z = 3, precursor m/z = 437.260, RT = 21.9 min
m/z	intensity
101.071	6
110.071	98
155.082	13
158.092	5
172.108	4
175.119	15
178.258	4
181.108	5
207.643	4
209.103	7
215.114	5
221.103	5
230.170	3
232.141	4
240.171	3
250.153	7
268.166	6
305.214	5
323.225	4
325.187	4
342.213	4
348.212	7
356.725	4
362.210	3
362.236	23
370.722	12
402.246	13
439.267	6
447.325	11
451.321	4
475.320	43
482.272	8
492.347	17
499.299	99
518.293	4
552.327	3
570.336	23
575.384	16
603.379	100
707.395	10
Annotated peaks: 175.119 is y1+ +R | 232.141 is y2+ +G | 402.246 is y4+ +GI | 499.299 is y5+ +P | 250.153 is y5++ | 570.336 is y6+ +A | 707.395 is y7+ +H | 362.236 is b1+ +[TMTpro]-G | 475.320 is b2+ +L | 603.379 is b3+ +Q | 370.722 is b4++ +H | 158.092 is y1-NH3+ | 215.114 is y2-NH3+ | 482.272 is y5-NH3+ | 362.210 is b4-NH3++ | 447.325 is a2+ | 575.384 is a3+ | 155.082 is int. PG | 181.108 is int. HA-CO | 209.103 is int. HA | 268.166 is int. PGI | 325.187 is int. PGIG | 101.071 is immonium Q | 110.071 is immonium H | 305.214 is whole tag
Shortlist:
#1 [TMTpro]-GLQHAPGIGR (confidence 0.99)
Modified residues: a TMTpro tag on the N-terminus
Bond coverage: 8 of 9
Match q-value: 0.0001
Source protein: FAD-dependent oxidoreductase domain-containing protein 1 (Foxred1, Q3TQB2)
Protein positions: 442-451
Protein's organism: Mus musculus
Observed mass: 1308.758 Da

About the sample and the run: Derived from Mus musculus. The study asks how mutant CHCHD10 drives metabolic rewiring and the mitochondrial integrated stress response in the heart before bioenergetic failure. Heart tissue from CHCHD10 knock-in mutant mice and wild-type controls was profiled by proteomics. Sample details: material: heart. The digest was prepared with trypsin. Recorded with HCD fragmentation (instrument: Orbitrap Fusion Lumos).